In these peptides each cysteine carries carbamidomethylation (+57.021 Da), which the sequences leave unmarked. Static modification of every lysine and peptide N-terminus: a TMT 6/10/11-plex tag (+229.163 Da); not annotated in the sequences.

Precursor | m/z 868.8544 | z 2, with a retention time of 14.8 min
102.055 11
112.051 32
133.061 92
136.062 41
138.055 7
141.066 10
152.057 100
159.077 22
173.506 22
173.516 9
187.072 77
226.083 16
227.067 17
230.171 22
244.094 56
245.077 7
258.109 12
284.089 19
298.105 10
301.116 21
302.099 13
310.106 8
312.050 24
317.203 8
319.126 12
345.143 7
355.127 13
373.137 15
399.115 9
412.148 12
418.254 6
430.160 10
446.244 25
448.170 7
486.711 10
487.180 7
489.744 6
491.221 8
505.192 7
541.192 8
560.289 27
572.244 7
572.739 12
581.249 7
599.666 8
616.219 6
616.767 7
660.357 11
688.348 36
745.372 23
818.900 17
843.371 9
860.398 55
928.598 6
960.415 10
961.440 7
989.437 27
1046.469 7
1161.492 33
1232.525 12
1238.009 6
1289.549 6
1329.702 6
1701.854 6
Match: SENQGDEGDAGEGEN 99%
Modified residues: only the fixed ones | Molecular formula: C63[13C]4H102N19[15N]O34 | Precursor error: -1.7 ppm | Matched intensity: 58% | Cleavages seen: 13 of 14 | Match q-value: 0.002 | From protein: 14-3-3 protein beta/alpha (YWHAB, P31946) | Observed mass: 1735.694 Da | Peptide ends: one end was not made by the enzyme | Order taken from the database: G13-E14
Matched peaks: 133.061: y1+; 319.126: y3+; 448.170: y4+; 505.192: y5+; 317.203: b1+; 446.244: b2+; 560.289: b3+; 688.348: b4+; 745.372: b5+; 860.398: b6+; 989.437: b7+; 1046.469: b8+; 1161.492: b9+; 1232.525: b10+; 1289.549: b11+; 244.094: y2-H2O+; 245.077: y2-NH3+; 301.116: y3-H2O+; 302.099: y3-NH3+; 430.160: y4-H2O+; 487.180: y5-H2O+; 843.371: b6-NH3+; 418.254: a2+; 660.357: a4+; 961.440: a7+; 159.077: internal-EG-CO; 187.072: internal-EG; 258.109: internal-AGE; 373.137: internal-EGDA; 102.055: imm(E); 230.171: cleaved tag

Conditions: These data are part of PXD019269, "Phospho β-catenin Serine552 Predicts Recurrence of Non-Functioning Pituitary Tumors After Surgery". The sample under study is from Homo sapiens. SDS lysis of frozen tumour tissue, pooling per subgroup, trypsin digestion, TMT 4-plex labelling, basic pH RP fractionation into 12 fractions, TiO2 phosphopeptide enrichment; nanoLC-MS/MS on Orbitrap Fusion/Velos, HCD, data-dependent. Sample conditions: material: pituitary tumour tissue; clinical group: non-functioning pituitary tumour; extract: TiO2 phosphopeptide enrichment; tmt channels: non-invasive/non-recurrent (126), invasive (127, 129), recurrent (130); fraction: bRPLC fraction 5. Proteolysis: trypsin. Tandem mass spectra were obtained by HCD.